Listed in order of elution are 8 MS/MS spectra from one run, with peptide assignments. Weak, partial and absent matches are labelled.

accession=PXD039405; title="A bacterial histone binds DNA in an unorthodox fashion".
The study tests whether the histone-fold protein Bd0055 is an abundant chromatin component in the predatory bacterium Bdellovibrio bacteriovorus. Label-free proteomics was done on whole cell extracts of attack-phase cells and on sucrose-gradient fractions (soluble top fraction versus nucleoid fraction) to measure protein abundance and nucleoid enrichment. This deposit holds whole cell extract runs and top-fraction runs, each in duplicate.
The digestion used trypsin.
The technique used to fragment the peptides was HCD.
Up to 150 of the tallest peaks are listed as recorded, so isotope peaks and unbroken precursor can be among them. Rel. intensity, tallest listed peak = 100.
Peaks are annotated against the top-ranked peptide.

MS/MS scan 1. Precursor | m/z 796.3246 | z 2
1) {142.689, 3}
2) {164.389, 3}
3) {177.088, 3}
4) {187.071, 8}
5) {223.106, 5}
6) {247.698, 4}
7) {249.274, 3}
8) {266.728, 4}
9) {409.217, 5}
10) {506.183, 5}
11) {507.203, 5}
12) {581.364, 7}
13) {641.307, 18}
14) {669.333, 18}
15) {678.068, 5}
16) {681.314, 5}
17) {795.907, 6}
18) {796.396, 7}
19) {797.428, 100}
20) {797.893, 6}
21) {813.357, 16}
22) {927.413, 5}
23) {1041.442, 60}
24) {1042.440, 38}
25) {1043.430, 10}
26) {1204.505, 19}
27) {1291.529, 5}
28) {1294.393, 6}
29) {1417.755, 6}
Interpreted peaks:
187.071 b2
409.217 y3
641.307 y5
813.357 y7
1041.442 y10
1042.440 y10 13C
1204.505 y11
1291.529 y12
Best hit: GENSYGGNGDMTYAR (99%)
Molecular formula: C64H94N20O26S | Precursor mass error: -1.4 ppm | Backbone bonds with an ion: 7 of 14 | Protein: Outer membrane porin F (ompF, P02931) | Location: 50-64 | Species: Escherichia coli

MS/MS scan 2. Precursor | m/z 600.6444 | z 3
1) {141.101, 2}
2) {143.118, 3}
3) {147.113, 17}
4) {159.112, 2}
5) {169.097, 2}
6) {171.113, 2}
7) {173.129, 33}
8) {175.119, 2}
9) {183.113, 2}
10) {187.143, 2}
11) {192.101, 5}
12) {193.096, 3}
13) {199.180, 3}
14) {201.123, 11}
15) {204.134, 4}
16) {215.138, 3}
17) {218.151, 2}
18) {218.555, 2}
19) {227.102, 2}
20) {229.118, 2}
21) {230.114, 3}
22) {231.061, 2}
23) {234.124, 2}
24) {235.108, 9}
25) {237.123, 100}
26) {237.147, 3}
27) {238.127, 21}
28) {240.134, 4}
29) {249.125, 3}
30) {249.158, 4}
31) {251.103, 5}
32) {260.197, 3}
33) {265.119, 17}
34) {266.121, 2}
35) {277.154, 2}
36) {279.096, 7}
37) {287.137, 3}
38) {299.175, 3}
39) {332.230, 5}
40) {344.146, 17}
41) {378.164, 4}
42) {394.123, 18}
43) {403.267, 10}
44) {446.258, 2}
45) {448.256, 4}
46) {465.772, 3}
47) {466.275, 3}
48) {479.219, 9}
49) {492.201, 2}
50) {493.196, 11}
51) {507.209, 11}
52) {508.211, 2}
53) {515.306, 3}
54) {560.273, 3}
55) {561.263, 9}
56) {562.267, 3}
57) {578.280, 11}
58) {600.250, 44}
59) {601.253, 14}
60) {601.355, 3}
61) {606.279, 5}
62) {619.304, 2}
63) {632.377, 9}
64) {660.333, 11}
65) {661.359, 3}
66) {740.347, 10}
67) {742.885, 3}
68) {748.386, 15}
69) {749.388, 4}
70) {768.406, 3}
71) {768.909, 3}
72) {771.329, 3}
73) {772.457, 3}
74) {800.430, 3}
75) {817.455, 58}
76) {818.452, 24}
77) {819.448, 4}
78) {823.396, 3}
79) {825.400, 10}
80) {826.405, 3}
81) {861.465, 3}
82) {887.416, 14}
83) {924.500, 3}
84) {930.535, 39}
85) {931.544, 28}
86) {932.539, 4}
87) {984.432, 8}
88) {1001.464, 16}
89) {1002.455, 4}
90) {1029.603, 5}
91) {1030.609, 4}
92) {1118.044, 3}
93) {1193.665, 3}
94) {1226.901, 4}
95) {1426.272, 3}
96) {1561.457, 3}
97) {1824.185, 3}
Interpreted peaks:
143.118 int. IG-CO
147.113 y1
171.113 int. IG
201.123 int. LD-CO
229.118 int. LD
230.114 int. QT
231.061 int. DD
237.123 a2
238.127 a2 13C
249.158 int. YL-CO
251.103 int. DY-CO
265.119 b2
266.121 b2 13C
277.154 int. YL
279.096 int. DY
287.137 int. GQT
332.230 y2
344.146 int. LDD
378.164 int. DYV
394.123 int. DDY
403.267 y3
465.772 y8++
466.275 y8++ 13C
493.196 int. DDYV
507.209 int. YLDD
508.211 int. YLDD 13C
515.306 y9++
632.377 y5
768.406 y13++
768.909 y13++ 13C
771.329 b6
800.430 y7-NH3
817.455 y7
818.452 y7 13C
819.448 y7 13C2
930.535 y8
931.544 y8 13C
1029.603 y9
1030.609 y9 13C
Best hit: TYLDDYVIGQTQAK(+57.02)K (70%)

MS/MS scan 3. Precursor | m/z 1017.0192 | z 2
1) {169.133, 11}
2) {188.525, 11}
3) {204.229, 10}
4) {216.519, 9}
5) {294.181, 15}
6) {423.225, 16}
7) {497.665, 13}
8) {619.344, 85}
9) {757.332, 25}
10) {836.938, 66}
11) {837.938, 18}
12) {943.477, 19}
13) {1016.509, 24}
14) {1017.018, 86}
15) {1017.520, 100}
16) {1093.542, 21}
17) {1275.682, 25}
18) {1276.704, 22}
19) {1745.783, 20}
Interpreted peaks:
294.181 y2
423.225 y3
619.344 y5
757.332 b6
836.938 y15++
943.477 b17++
1016.509 precursor++
1017.018 precursor++ 13C
1017.520 precursor++ 13C2
1275.682 y12
Best hit: FPDPYHSAELAGKPVEFK as its M+1 isotope (90%)
Molecular formula: C96H138N22O27 | Backbone bonds with an ion: 6 of 17 | Protein: Trigger factor (tig, Q6MH01) | Location: 219-236 | Species: Bdellovibrio bacteriovorus

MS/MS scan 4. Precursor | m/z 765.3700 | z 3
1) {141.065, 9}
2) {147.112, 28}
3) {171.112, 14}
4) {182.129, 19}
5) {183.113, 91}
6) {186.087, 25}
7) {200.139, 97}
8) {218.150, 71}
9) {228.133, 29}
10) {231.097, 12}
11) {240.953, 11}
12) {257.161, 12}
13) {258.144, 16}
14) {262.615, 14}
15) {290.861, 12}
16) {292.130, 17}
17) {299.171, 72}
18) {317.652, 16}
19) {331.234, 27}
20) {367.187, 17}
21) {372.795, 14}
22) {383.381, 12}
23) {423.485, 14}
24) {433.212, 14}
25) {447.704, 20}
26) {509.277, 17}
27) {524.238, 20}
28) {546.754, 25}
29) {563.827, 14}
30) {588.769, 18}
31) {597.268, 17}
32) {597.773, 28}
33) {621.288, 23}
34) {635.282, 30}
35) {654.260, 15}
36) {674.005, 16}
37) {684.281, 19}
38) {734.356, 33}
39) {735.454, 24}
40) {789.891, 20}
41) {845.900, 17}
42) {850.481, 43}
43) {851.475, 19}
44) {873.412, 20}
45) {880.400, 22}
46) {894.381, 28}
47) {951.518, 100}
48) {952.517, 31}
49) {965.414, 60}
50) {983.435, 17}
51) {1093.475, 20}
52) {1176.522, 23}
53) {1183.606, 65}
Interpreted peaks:
147.112 y1
171.112 int. VA
200.139 a2
218.150 y2
228.133 b2
292.130 int. YQ
299.171 b3
317.652 b6-H2O++
331.234 y3
367.187 b7-H2O++
546.754 b10-H2O++
597.268 b11-H2O++
597.773 b11-NH3++
635.282 b6-NH3
734.356 b7-NH3
894.381 b8-NH3
951.518 y8
952.517 y8 13C
965.414 b9-NH3
1093.475 b10-NH3
1183.606 y10
Best hit: QVADTHVC(+57.02)AQTMTDYQLLAK as its M+1 isotope (90%)
Molecular formula: C97H157N27O33S2 | Backbone bonds with an ion: 7 of 19 | Protein: Cis/trans isomerase (cti, Q6MMH8) | Location: 157-176 | Species: Bdellovibrio bacteriovorus

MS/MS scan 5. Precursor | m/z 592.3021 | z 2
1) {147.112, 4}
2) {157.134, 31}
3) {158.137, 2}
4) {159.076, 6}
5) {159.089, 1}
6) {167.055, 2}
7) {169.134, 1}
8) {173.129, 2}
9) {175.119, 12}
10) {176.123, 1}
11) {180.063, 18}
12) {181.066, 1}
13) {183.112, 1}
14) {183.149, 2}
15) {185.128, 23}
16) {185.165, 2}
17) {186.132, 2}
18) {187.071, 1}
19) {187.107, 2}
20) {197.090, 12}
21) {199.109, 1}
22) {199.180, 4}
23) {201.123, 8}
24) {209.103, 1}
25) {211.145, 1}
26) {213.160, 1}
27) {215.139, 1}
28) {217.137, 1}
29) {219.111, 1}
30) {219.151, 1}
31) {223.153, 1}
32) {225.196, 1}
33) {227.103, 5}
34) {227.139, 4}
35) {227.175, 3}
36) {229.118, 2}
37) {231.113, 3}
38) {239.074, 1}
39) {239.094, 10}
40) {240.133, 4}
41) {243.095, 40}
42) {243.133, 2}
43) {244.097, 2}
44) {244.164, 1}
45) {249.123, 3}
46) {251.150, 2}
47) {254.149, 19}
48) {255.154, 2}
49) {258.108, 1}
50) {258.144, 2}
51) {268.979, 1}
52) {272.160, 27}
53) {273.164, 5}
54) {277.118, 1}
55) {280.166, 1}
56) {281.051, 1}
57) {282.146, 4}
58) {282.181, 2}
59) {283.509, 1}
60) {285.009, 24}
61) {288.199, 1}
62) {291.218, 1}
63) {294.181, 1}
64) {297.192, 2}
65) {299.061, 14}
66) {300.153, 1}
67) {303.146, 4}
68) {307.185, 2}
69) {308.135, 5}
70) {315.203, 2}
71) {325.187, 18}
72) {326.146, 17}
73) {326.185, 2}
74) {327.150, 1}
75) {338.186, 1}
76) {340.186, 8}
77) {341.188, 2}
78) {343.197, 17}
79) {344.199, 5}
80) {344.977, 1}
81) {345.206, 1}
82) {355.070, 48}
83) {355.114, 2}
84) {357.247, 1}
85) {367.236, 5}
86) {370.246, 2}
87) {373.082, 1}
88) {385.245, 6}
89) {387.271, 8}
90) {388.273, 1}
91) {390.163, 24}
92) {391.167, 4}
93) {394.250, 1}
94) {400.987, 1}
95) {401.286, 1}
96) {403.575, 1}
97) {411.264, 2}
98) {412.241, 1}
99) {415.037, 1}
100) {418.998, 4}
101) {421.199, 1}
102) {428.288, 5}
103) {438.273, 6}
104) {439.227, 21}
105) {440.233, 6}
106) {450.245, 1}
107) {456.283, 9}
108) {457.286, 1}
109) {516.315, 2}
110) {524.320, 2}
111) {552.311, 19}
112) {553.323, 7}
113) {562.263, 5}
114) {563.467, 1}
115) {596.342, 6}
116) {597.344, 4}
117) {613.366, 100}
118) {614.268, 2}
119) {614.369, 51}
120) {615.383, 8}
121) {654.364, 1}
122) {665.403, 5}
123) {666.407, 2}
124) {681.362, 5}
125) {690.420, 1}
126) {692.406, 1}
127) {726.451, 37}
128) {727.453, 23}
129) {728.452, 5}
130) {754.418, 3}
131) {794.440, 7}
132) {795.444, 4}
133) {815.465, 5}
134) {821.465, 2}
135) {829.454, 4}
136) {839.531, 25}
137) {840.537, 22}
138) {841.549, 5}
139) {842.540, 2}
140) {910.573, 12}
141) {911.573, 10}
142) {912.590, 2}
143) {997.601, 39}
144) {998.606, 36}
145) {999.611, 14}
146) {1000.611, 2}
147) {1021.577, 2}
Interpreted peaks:
175.119 y1
176.123 y1 13C
199.109 a2
227.103 b2
338.186 y2
390.163 b3
391.167 b3 13C
552.311 y4
681.362 y5
794.440 y6
795.444 y6 13C
Best hit: PEYLETLYR (60%)

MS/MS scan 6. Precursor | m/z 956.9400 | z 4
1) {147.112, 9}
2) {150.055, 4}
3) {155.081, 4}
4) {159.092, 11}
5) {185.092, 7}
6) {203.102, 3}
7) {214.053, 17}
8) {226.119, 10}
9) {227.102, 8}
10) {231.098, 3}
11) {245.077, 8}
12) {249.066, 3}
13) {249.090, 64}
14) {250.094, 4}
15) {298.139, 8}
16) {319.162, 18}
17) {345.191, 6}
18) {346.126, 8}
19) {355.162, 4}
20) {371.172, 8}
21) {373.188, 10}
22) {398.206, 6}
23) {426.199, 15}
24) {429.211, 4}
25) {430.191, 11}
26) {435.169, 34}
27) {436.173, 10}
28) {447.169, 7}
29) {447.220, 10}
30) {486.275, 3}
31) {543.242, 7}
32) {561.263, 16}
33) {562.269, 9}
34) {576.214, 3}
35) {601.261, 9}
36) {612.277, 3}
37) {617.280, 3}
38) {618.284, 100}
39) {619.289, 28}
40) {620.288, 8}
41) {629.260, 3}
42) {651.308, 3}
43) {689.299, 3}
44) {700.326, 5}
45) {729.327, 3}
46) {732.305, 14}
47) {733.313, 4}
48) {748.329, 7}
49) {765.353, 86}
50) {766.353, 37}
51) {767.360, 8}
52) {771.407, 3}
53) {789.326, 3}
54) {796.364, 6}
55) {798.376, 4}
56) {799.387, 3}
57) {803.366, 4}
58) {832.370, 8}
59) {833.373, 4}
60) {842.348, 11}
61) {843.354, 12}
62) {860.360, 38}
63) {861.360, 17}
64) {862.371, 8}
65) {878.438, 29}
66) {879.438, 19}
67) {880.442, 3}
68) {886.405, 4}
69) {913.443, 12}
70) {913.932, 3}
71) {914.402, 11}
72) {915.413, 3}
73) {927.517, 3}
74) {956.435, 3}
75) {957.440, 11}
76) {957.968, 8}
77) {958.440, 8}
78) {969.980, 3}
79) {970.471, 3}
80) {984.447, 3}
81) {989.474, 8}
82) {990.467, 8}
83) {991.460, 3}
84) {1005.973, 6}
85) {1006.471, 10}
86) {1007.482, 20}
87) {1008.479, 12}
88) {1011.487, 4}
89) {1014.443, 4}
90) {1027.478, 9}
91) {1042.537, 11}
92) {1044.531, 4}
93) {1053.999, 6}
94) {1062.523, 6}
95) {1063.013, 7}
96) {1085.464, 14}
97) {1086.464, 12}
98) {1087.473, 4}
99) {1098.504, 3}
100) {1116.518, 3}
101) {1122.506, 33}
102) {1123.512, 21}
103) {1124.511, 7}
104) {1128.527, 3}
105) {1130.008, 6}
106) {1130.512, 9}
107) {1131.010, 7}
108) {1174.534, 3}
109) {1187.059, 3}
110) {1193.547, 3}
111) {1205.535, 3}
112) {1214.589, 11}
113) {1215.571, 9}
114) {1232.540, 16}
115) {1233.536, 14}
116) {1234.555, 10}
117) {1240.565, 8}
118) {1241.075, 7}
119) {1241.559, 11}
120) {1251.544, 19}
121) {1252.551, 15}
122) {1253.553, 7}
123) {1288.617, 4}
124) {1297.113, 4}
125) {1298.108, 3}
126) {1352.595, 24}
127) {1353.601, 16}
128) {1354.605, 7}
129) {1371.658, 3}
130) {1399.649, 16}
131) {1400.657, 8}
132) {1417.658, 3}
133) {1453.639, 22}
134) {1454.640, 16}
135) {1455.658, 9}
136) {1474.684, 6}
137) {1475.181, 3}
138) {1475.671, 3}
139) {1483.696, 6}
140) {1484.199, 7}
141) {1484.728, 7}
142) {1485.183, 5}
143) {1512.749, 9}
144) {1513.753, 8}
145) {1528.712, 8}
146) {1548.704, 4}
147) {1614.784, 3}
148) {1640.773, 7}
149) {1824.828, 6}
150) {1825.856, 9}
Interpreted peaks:
147.112 y1
155.081 int. PG
159.092 immonium W
185.092 b2-CH4SO
203.102 int. TT
226.119 int. GAP
227.102 int. PE
231.098 int. TE
245.077 int. ED
249.090 b2
250.094 b2 13C
298.139 int. PEA
319.162 y3
346.126 int. TED
355.162 int. PEAG
371.172 b3-CH4SO
373.188 int. PGAF
426.199 int. PEAGA
429.211 y4-H2O
430.191 y4-NH3
435.169 b3
436.173 b3 13C
447.169 int. TTED
447.220 y4
486.275 int. PGAFI
561.263 y5
562.269 y5 13C
601.261 y6-NH3
617.280 y11-H2O++
618.284 y6
619.289 y6 13C
620.288 y6 13C2
732.305 b6
733.313 b6 13C
748.329 y7-NH3
765.353 y7
766.353 y7 13C
767.360 y7 13C2
789.326 b7
796.364 b8-CH4SO
832.370 a8
833.373 a8 13C
842.348 b8-H2O
843.354 b8-H2O 13C
860.360 b8
861.360 b8 13C
878.438 y8
879.438 y8 13C
880.442 y8 13C2
989.474 y9-H2O
1007.482 y9
1008.479 y9 13C
1014.443 b10
1085.464 b11
1086.464 b11 13C
1087.473 b11 13C2
1098.504 y32+++
1122.506 y10
1123.512 y10 13C
1124.511 y10 13C2
1130.008 b22++
1130.512 b22++ 13C
1131.010 b22++ 13C2
1232.540 b12
1233.536 b12 13C
1240.565 y23++
1241.075 y23++ 13C
1251.544 y11
1252.551 y11 13C
1253.553 y11 13C2
1297.113 y24++
1352.595 y12
1353.601 y12 13C
1354.605 y12 13C2
1453.639 y13
1454.640 y13 13C
1474.684 y28-NH3++
1475.181 y28-NH3++ 13C
1475.671 y28-NH3++ 13C2
1548.704 y14-H2O
Best hit: TM(+15.99)WPEAGAPGAFIAVDR(+0.98)NGDGQITTEDELFGNQGDK (75%) or TM(+15.99)WPEAGAPGAFIAVDRN(+0.98)GDGQITTEDELFGNQGDK (15%)
Protein: EF-hand domain-containing protein (B9G79_05675, A0A1Z3N6J7) | Location: 246-281 | Species: Bdellovibrio bacteriovorus

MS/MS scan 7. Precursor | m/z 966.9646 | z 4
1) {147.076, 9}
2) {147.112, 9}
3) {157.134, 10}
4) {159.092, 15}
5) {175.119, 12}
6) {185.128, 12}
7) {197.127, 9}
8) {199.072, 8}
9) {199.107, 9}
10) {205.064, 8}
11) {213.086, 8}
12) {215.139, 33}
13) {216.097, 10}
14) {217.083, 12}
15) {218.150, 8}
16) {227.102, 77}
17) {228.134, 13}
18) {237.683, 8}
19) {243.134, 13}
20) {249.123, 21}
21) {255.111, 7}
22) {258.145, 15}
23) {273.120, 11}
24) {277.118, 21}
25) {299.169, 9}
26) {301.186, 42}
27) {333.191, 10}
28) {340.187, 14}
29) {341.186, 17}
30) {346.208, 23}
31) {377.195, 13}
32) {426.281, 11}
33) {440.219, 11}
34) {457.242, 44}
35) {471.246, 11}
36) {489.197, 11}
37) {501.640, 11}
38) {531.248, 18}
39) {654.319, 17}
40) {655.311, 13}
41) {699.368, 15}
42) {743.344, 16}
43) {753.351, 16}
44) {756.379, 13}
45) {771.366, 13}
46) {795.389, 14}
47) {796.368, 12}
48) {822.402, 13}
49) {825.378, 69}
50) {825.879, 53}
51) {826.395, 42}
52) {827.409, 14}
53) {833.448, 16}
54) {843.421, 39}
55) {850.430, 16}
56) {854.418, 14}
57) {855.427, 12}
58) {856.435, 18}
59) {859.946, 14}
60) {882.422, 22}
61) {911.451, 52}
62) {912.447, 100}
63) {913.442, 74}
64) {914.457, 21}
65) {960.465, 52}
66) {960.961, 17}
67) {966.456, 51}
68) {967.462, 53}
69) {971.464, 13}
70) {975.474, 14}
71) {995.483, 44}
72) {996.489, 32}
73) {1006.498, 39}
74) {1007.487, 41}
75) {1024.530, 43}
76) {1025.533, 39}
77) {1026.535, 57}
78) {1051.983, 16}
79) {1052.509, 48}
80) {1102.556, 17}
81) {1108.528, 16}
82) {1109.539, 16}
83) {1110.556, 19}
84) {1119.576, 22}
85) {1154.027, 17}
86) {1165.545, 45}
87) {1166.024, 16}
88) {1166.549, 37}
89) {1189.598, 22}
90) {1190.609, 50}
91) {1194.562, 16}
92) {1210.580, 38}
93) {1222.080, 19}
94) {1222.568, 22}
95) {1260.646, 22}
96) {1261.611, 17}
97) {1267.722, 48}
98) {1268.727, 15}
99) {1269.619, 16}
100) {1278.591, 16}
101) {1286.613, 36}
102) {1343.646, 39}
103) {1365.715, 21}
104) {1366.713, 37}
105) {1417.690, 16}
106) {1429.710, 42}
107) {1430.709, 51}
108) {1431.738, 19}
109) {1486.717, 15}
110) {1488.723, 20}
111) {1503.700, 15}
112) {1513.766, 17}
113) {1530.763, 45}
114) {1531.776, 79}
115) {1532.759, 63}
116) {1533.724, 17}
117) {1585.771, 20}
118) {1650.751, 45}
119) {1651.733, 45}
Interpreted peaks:
147.112 y1
157.134 a2
159.092 immonium W
185.128 b2
216.097 int. ASG
228.134 int. GIG
255.111 int. SGQ-H2O
258.145 y2-NH3
273.120 int. SGQ
299.169 int. GQI
346.208 y3
440.219 b5-NH3
457.242 b5
699.368 b7
825.378 y13++
825.879 y13++ 13C
826.395 b9-NH3
843.421 b9
995.483 y17++
1007.487 y28+++
1110.556 b13-NH3
1343.646 b15
Best hit: IASGQIESGIGGGTDTNSDIAGVLPHEFSWIM(+15.99)MEAQK as its M+2 isotope (45%) or IASGQIESGIGGGTDTNSDIAGVLPHEFSWIMM(+15.99)EAQK as its M+2 isotope (30%) or IASGQIESGIGGGTDTNSDIAGVLPHEFSW(+15.99)IMMEAQK as its M+2 isotope (10%)
Protein: Acetyl-CoA acetyltransferase (B9G79_08785, A0A1Z3N869) | Location: 108-144 | Species: Bdellovibrio bacteriovorus

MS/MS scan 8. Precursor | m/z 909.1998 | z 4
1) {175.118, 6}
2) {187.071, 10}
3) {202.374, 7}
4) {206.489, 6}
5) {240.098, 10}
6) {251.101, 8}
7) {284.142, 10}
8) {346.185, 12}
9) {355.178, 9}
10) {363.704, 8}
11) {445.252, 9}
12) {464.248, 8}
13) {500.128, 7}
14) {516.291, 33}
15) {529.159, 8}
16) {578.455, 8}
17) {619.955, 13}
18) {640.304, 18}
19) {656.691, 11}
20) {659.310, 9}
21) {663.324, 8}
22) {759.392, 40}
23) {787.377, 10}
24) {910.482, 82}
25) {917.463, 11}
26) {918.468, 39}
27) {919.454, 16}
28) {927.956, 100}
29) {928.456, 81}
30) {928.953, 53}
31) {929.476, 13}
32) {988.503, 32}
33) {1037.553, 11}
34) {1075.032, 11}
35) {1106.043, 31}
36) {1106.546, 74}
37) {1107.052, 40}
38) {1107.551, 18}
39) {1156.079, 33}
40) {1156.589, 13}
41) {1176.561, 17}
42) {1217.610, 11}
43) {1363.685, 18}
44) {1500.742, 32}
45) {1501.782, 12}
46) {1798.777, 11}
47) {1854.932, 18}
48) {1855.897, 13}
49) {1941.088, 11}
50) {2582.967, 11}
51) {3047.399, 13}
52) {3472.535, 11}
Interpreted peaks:
175.118 y1
187.071 int. GE
284.142 int. PW
346.185 y3
355.178 int. PWA
445.252 y4
516.291 y5
640.304 b9-H2O
759.392 y7
787.377 b10-H2O
917.463 y9
918.468 b11
919.454 y17-NH3++
927.956 y17++
928.456 y17++ 13C
928.953 y17++ 13C2
988.503 y10
1106.043 y21++
1106.546 y21++ 13C
1107.052 y21++ 13C2
1107.551 y21++ 13C3
1363.685 y13
1500.742 y14
1854.932 y17
Best hit: GAGSATAAAFLEQFVGEGIPWAHFDIAGTGWAVGNR as its M+2 isotope (85%)
Molecular formula: C166H239N45O48 | Backbone bonds with an ion: 12 of 35 | Protein: Probable cytosol aminopeptidase (pepA, Q6MH10) | Location: 440-475 | Species: Bdellovibrio bacteriovorus